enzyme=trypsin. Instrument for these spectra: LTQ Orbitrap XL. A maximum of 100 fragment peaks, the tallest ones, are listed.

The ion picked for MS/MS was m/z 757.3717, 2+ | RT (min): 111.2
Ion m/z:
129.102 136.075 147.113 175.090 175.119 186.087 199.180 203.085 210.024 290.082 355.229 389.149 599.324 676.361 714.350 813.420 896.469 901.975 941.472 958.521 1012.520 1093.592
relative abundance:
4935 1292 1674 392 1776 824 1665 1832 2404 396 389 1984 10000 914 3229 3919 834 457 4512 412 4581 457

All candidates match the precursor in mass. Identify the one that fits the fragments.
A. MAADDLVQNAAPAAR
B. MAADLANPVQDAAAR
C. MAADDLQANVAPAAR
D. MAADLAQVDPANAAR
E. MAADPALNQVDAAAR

Answer: D
Matching the b and y ions to the spectrum gives 3 for A, 5 for B, 3 for C, 8 for D and 3 for E.

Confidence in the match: 99%
Peak assignments:
mz,ion
175.119,y1
599.324,y6
714.350,y7
813.420,y8
941.472,y9
1012.520,y10
203.085,b2
389.149,b4
175.090,a2
186.087,int AN